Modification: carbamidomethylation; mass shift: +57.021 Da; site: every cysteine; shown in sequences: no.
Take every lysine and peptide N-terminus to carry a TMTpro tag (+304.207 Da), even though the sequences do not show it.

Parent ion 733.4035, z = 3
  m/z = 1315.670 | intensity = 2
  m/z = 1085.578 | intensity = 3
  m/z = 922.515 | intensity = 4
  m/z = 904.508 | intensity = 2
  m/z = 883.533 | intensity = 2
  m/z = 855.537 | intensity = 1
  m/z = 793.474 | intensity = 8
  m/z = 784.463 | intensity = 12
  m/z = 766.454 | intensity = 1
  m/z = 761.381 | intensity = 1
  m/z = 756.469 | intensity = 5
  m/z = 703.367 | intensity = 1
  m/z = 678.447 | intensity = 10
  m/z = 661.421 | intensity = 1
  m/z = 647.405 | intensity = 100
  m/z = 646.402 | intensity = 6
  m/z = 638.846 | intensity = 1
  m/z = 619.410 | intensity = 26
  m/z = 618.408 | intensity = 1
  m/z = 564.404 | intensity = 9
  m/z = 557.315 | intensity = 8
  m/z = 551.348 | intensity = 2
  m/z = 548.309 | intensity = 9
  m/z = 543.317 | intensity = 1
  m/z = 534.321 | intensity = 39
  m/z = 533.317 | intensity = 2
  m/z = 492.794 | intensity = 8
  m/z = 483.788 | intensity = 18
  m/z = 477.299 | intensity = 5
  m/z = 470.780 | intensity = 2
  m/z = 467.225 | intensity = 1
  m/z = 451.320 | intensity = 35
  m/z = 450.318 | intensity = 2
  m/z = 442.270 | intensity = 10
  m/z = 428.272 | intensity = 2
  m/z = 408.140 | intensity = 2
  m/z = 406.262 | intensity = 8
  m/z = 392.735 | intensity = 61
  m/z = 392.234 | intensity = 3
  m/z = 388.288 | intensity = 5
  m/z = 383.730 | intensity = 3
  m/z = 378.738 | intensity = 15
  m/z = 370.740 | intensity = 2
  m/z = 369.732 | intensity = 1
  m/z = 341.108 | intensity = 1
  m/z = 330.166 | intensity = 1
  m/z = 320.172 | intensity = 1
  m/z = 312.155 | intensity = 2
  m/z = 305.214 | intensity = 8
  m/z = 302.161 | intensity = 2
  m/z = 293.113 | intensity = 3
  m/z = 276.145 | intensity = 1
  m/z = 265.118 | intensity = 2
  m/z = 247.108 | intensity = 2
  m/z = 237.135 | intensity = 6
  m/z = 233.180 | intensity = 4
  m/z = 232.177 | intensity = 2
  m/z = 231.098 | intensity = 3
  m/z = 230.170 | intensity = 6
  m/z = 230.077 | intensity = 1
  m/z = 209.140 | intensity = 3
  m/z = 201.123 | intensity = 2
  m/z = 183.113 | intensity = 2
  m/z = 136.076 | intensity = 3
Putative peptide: TAGLHVTEYEDNLK
Probability: 99%
PTMs: only the fixed ones; Elemental formula: C85[13C]14H158N20[15N]4O31; Theoretical neutral mass: 2197.1876 Da; Mass error: +0.5 ppm; Share of listed intensity explained: 87%; Bond coverage: 13 of 13; Protein: Electron transfer flavoprotein-ubiquinone oxidoreductase, mitochondrial (Etfdh, Q6UPE1); Protein's organism: Rattus norvegicus
Fragment assignments:
- 136.076: imm(Y)
- 183.113: VT-H2O internal
- 201.123: VT internal
- 209.140: HV-CO internal
- 230.077: DN internal
- 231.098: TE internal
- 237.135: HV internal
- 265.118: EY-CO internal
- 293.113: EY internal
- 305.214: whole tag
- 312.155: VTE-H2O internal
- 330.166: VTE internal
- 383.730: b5-H2O²⁺
- 392.735: b5²⁺
- 406.262: b1
- 408.140: YED internal
- 442.270: b6²⁺
- 451.320: y1
- 467.225: HVTE internal
- 477.299: b2
- 483.788: b7-H2O²⁺
- 492.794: b7²⁺
- 534.321: b3
- 548.309: b8-H2O²⁺
- 557.315: b8²⁺
- 564.404: y2
- 619.410: a4
- 638.846: b9²⁺
- 647.405: b4
- 661.421: y3-NH3
- 678.447: y3
- 703.367: b10²⁺
- 756.469: a5
- 766.454: b5-H2O
- 784.463: b5
- 793.474: y4
- 855.537: a6
- 883.533: b6
- 904.508: y5-H2O
- 922.515: y5
- 1085.578: y6
- 1315.670: y8

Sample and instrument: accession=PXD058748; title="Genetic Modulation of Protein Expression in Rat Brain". The sample originates from Rattus norvegicus. Experimental condition: material: whole brain. Proteolysis was carried out with trypsin. The instrument was Orbitrap Fusion, and the fragmentation method was HCD.